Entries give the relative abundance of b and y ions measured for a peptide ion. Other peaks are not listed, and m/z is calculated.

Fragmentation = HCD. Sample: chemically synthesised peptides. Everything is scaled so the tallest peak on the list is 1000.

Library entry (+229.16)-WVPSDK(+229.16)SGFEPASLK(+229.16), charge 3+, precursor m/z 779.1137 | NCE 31
MZ:372.744 i:50 assignment:y5++
MZ:376.276 i:230 assignment:y1+
MZ:416.250 i:560 assignment:b1+
MZ:489.360 i:80 assignment:y2+
MZ:515.318 i:750 assignment:b2+
MZ:576.392 i:130 assignment:y3+
MZ:586.347 i:80 assignment:b6++
MZ:629.863 i:90 assignment:b7++
MZ:647.429 i:40 assignment:y4+
MZ:658.374 i:80 assignment:b8++
MZ:699.403 i:10 assignment:b4+
MZ:731.908 i:190 assignment:b9++
MZ:744.482 i:680 assignment:y5+
MZ:761.456 i:760 assignment:y10++
MZ:796.430 i:690 assignment:b10++
MZ:814.430 i:300 assignment:b5+
MZ:818.969 i:40 assignment:y11++
MZ:844.956 i:30 assignment:b11++
MZ:862.485 i:30 assignment:y12++
MZ:873.524 i:80 assignment:y6+
MZ:880.475 i:60 assignment:b12++
MZ:911.012 i:1000 assignment:y13++
MZ:923.991 i:70 assignment:b13++
MZ:960.546 i:290 assignment:y14++
MZ:980.533 i:30 assignment:b14++
MZ:1020.593 i:20 assignment:y7+
MZ:1164.646 i:30 assignment:y9+

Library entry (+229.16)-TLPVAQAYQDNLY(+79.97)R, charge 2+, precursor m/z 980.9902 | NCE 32
MZ:175.119 i:200 assignment:y1+
MZ:331.218 i:730 assignment:b1+
MZ:418.149 i:40 assignment:y2+
MZ:444.302 i:1000 assignment:b2+
MZ:531.233 i:30 assignment:y3+
MZ:541.355 i:30 assignment:b3+
MZ:640.423 i:250 assignment:b4+
MZ:645.276 i:560 assignment:y4+
MZ:711.460 i:160 assignment:b5+
MZ:759.343 i:60 assignment:y12++
MZ:760.303 i:60 assignment:y5+
MZ:839.519 i:160 assignment:b6+
MZ:910.556 i:160 assignment:b7+
MZ:1051.424 i:110 assignment:y7+
MZ:1073.619 i:70 assignment:b8+
MZ:1122.462 i:110 assignment:y8+
MZ:1201.678 i:20 assignment:b9+
MZ:1316.705 i:120 assignment:b10+
MZ:1321.557 i:110 assignment:y10+
MZ:1517.678 i:390 assignment:y12+
MZ:1630.762 i:50 assignment:y13+

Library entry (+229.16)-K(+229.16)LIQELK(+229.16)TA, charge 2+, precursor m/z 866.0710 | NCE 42
MZ:471.331 i:140 assignment:b4++
MZ:535.852 i:130 assignment:b5++
MZ:548.361 i:360 assignment:y3+
MZ:587.428 i:1000 assignment:b1+
MZ:661.445 i:300 assignment:y4+
MZ:700.512 i:640 assignment:b2+
MZ:771.023 i:190 assignment:b7++
MZ:790.487 i:230 assignment:y5+
MZ:813.596 i:470 assignment:b3+
MZ:821.547 i:60 assignment:b8++
MZ:918.546 i:200 assignment:y6+
MZ:941.655 i:370 assignment:b4+
MZ:1031.630 i:150 assignment:y7+
MZ:1070.697 i:520 assignment:b5+
MZ:1144.714 i:190 assignment:y8+
MZ:1183.781 i:190 assignment:b6+

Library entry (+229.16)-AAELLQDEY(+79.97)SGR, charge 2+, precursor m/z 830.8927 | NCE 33
MZ:175.119 i:250 assignment:y1+
MZ:232.140 i:150 assignment:y2+
MZ:301.207 i:750 assignment:b1+
MZ:319.172 i:150 assignment:y3+
MZ:372.244 i:450 assignment:b2+
MZ:501.287 i:890 assignment:b3+
MZ:562.202 i:320 assignment:y4+
MZ:614.371 i:670 assignment:b4+
MZ:691.245 i:1000 assignment:y5+
MZ:727.455 i:600 assignment:b5+
MZ:806.272 i:270 assignment:y6+
MZ:855.514 i:380 assignment:b6+
MZ:934.330 i:60 assignment:y7+
MZ:970.541 i:770 assignment:b7+
MZ:1047.414 i:330 assignment:y8+
MZ:1099.583 i:240 assignment:b8+
MZ:1160.498 i:270 assignment:y9+
MZ:1289.541 i:100 assignment:y10+
MZ:1342.613 i:100 assignment:b9+
MZ:1360.578 i:310 assignment:y11+
MZ:1486.666 i:130 assignment:b11+

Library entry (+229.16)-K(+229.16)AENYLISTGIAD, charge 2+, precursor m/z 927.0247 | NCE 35
MZ:205.082 i:60 assignment:y2+
MZ:587.428 i:50 assignment:b1+
MZ:589.353 i:1000 assignment:b6++
MZ:645.895 i:520 assignment:b7++
MZ:658.465 i:20 assignment:b2+
MZ:689.411 i:210 assignment:b8++
MZ:739.935 i:30 assignment:b9++
MZ:768.445 i:140 assignment:b10++
MZ:787.508 i:30 assignment:b3+
MZ:824.987 i:10 assignment:b11++
MZ:901.551 i:60 assignment:b4+
MZ:1064.614 i:90 assignment:b5+
MZ:1177.698 i:120 assignment:b6+
MZ:1290.782 i:50 assignment:b7+
MZ:1377.814 i:20 assignment:b8+
MZ:1535.883 i:10 assignment:b10+

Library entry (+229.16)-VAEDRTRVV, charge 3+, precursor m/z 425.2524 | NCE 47
MZ:118.086 i:120 assignment:y1+
MZ:217.155 i:40 assignment:y2+
MZ:315.706 i:80 assignment:y5++
MZ:329.239 i:1000 assignment:b1+
MZ:373.219 i:40 assignment:y6++
MZ:373.256 i:80 assignment:y3+
MZ:400.276 i:680 assignment:b2+
MZ:400.727 i:70 assignment:b5++
MZ:451.251 i:50 assignment:b6++
MZ:473.259 i:50 assignment:y8++
MZ:474.303 i:200 assignment:y4+
MZ:529.318 i:220 assignment:b3+
MZ:644.345 i:140 assignment:b4+
MZ:901.494 i:10 assignment:b6+